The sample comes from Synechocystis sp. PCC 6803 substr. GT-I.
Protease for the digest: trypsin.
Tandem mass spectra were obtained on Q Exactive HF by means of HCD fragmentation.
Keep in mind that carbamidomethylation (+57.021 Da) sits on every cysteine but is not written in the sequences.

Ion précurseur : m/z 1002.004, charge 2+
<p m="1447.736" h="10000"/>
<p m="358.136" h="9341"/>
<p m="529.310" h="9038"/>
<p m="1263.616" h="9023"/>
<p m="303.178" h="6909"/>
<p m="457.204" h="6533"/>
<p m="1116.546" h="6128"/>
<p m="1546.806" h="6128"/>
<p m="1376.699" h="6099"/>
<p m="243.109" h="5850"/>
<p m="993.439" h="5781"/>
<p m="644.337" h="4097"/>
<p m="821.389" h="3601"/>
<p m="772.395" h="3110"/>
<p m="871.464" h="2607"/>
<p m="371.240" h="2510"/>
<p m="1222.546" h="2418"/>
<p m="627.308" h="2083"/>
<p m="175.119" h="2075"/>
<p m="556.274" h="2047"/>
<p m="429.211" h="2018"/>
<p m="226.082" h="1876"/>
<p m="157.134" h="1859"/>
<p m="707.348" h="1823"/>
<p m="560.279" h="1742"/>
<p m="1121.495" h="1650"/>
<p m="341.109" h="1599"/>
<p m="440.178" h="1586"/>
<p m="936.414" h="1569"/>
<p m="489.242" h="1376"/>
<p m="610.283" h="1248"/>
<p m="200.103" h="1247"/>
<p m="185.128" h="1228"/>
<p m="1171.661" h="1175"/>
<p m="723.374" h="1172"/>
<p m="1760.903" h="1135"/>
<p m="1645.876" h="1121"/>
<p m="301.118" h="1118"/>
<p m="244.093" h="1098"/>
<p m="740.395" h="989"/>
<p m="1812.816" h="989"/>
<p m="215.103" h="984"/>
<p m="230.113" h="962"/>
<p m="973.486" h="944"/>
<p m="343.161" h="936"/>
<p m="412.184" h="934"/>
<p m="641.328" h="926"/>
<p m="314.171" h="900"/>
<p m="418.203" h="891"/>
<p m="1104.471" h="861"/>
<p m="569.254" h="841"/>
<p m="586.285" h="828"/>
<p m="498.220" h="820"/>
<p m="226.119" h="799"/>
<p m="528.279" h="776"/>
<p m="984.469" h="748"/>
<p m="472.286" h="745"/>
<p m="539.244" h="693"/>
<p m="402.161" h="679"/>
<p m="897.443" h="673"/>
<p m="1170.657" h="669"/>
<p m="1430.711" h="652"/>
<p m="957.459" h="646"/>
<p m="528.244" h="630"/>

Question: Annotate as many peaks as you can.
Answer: 175.119 y(1) | 371.240 y(3) | 472.286 y(4) | 529.310 y(5) | 644.337 y(6) | 772.395 y(7) | 871.464 y(8) | 1116.546 y(10) | 1263.616 y(11) | 1376.699 y(12) | 1447.736 y(13) | 1546.806 y(14) | 1645.876 y(15) | 1760.903 y(16) | 243.109 b(2) | 358.136 b(3) | 457.204 b(4) | 556.274 b(5) | 627.308 b(6) | 740.395 b(7) | 1430.711 y(13)-17 | 226.082 b(2)-17 | 341.109 b(3)-17 | 440.178 b(4)-17 | 539.244 b(5)-17 | 610.283 b(6)-17 | 723.374 b(7)-17 | 429.211 a(4) | 528.279 a(5) | 157.134 internal AL-28 | 185.128 internal AL | 215.103 internal DV | 244.093 internal QD | 314.171 internal DVV | 343.161 internal QDV | 402.161 internal QN[+0.9840]GT

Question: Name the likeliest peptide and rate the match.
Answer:
1) NQDVVALFNMVQN[+0.9840]GTPVR (99%)

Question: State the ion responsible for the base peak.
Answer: At m/z 1447.736 the ion is y(13), which denotes the last 13 residues (ALFNMVQNGTPVR), charge 1+.

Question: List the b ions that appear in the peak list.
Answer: b2, b3, b4, b5, b6 and b7.

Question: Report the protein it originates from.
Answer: Slr0769 protein (slr0769, Q55604), residues 182 to 199.

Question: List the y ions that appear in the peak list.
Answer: y1, y3, y4, y5, y6, y7, y8, y10, y11, y12, y13, y14, y15 and y16.